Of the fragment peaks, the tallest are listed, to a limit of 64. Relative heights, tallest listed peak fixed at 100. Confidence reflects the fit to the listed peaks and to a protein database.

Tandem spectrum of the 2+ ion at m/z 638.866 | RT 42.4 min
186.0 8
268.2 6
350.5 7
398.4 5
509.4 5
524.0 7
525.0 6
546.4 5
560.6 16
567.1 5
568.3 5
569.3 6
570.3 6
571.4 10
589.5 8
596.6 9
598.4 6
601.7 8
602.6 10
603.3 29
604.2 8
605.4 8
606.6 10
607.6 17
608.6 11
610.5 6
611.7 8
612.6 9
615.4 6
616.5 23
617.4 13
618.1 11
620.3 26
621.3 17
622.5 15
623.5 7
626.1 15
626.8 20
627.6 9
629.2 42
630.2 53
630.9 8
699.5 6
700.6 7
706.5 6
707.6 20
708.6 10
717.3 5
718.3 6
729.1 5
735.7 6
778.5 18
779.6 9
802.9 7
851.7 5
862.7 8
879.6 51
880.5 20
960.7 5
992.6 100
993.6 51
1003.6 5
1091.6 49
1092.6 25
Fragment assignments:
b2-NH3 268.2
b3 398.4
y10^2 546.4
y5 560.6
p-H2O^2 630.2
b6-H2O 699.5
b6-NH3 700.6
y6 707.6
y6 isotope 708.6
y7 778.5
y7 isotope 779.6
y8 879.6
y8 isotope 880.5
b8 960.7
y9 992.6
y9 isotope 993.6
y10 1091.6
y10 isotope 1092.6
Shortlist:
- K[Carbamidomethyl]VITAFNEGLK, 60%
- [Carbamidomethyl]-KVITAFNEGLK, 30%
Positional isomers that this scan does not fully resolve.

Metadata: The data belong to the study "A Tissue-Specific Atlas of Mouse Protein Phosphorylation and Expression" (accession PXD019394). The biological source of the sample is Mus musculus. Sample conditions: run type: fraction series; material: brain; extract: whole proteome, in-gel tryptic digest; fraction: 12. Enzymatic digestion was performed using trypsin. Note that the data were acquired on LTQ Orbitrap with CID fragmentation. Fragment masses are of low resolution, good to about 0.5 m/z.